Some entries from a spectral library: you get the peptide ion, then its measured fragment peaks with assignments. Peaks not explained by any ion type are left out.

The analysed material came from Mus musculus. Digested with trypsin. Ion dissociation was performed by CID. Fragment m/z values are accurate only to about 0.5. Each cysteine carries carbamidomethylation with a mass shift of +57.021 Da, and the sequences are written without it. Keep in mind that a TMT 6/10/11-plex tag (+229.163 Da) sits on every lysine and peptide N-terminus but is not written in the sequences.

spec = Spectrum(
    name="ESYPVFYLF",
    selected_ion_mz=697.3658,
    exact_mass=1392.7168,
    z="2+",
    masses=np.array([279.22, 442.14, 589.19, 609.21, 785.29, 805.25, 952.25, 1115.48]),
    heights=np.array([332, 207, 210, 206, 225, 324, 443, 1000]),
    assignment=["y2", "y3", "y4", "b3", "y6", "b5", "b6", "b7"]
)
Reliability: high